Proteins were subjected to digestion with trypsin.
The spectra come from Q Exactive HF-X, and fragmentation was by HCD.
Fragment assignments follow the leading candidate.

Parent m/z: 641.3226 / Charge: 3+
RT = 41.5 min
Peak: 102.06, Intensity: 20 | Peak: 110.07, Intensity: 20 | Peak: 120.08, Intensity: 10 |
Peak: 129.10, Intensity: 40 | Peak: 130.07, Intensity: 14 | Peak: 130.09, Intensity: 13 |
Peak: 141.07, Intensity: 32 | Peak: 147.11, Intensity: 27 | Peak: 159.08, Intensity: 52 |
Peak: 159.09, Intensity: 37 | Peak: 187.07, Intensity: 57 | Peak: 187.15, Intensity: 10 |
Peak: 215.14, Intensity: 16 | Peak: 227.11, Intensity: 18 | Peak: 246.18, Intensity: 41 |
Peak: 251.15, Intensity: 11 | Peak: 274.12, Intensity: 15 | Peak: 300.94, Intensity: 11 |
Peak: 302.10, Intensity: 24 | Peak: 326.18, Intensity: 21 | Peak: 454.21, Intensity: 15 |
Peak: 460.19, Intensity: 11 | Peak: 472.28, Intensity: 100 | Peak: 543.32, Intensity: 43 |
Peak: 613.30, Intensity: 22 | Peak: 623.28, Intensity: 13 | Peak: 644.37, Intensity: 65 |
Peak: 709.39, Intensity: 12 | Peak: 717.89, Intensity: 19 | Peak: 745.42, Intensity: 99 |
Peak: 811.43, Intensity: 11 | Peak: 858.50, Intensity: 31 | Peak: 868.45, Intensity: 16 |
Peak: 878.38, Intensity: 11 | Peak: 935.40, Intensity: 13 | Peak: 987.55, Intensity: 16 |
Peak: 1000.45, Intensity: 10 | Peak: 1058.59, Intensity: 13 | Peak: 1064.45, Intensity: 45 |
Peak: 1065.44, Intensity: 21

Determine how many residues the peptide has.
17 amino acid residues.

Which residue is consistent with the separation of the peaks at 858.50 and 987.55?
Subtraction gives 129.05, which matches the residue mass of glutamate (E) (129.04).

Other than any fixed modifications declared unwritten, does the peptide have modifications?
Yes, list oxidation on M6.

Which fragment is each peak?
102.06 Imm-E, 129.10 y1-H2O, 130.09 y1-NH3, 147.11 y1, 159.08 a2, 159.09 Imm-W, 187.07 b2, 187.15 int IT-CO, 215.14 int IT, 227.11 int PE, 246.18 y2, 302.10 b3, 326.18 int PEV, 472.28 y4, 543.32 y5, 644.37 y6, 717.89 y13^2, 745.42 y7, 858.50 y8, 868.45 y15^2, 935.40 b8, 987.55 y9, 1000.45 b9-CH4SO, 1058.59 y10, 1064.45 b9

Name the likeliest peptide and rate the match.
GEDWTM(ox)KAEITTAPEVK, 99%